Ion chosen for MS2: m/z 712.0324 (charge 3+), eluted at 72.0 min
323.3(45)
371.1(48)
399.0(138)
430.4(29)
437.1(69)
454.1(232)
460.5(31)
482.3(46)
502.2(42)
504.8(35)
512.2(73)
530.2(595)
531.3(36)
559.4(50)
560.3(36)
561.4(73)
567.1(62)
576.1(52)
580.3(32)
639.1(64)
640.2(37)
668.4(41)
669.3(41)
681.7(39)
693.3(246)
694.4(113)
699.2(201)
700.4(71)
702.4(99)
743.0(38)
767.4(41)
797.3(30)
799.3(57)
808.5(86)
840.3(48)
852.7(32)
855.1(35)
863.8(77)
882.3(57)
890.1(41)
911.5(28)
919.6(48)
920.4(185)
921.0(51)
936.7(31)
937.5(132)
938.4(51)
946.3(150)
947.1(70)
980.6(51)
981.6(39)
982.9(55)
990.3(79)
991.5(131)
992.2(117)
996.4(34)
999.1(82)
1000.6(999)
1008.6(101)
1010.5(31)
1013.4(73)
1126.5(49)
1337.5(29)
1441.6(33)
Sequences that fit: {"K(+6)C(cam)LELFSELAEDK(+6)ENYK(+6)": 0.99}
Modifications: a heavy SILAC label on K1, carbamidomethylation on C2, a heavy SILAC label on K13 and a heavy SILAC label on K17
Molecular formula: C75[13C]18H146N22O32S
Share of listed intensity explained: 40%
Backbone bonds with an ion: 10 of 16
Protein: Heat shock protein HSP 90-beta (Hsp90ab1, P11499)
Residues: 411-427
Organism: Mus musculus
Measured neutral mass: 2133.075 Da
Residues whose order the peaks leave open: C2-L5, S7-E8, N15-K17
Matched peaks:
399.0 → b6 2+
430.4 → y3
504.8 → y8 2+
559.4 → y4
561.4 → y9 2+
693.3 → y5
694.4 → y5 iso1
743.0 → y12 2+
808.5 → y6
919.6 → y7-H2O
920.4 → y15 2+ or y7-NH3
937.5 → y7
938.4 → y7 iso1
1000.6 → y16 2+
1008.6 → y8

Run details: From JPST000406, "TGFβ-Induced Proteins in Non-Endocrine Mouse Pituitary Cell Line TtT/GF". Sample source (organism): Mus musculus. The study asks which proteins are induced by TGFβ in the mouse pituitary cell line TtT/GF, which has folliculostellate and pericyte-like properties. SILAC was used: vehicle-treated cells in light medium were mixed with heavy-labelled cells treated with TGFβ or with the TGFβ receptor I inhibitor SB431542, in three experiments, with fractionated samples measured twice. Proteolysis was carried out with trypsin. Instrument used: LTQ Orbitrap. MS2 resolution: low (0.5 m/z tolerance).